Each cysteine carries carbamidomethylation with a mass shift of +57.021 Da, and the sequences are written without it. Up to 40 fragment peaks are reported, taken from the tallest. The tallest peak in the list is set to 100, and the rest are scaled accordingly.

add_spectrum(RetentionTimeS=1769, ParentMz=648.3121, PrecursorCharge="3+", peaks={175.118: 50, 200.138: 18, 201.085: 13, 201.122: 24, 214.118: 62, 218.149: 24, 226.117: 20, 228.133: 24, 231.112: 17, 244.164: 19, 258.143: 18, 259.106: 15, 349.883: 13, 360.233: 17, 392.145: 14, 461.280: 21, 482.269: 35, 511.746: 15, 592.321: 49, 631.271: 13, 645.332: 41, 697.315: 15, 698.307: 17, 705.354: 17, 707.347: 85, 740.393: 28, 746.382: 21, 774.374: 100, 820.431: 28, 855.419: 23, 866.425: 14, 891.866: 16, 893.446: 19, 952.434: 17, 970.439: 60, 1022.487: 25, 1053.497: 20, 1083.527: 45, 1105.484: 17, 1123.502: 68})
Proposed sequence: RPEVYEFSDIDMTGKR
Assignment confidence: very strong
Protein match: Asparagine synthetase B (Fjoh_0035, A5FNZ7)
Residues: 278-293
Taxon: Flavobacterium johnsoniae
Fragment matches:
ion	m/z
b_6	774.374
y_6	707.347
b_9	1123.502
y_1	175.118
y_5	592.321
b_5	645.332
b_4	482.269
y_7	820.431
y_9	1022.487
a_6	746.382
y_4	461.280
y_3	360.233
b_9-H2O	1105.484
y_9++	511.746

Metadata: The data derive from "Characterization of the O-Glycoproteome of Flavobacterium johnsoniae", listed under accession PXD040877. organism=Flavobacterium johnsoniae UW101. Proteolysis: trypsin. Instrument used: Orbitrap Fusion Lumos.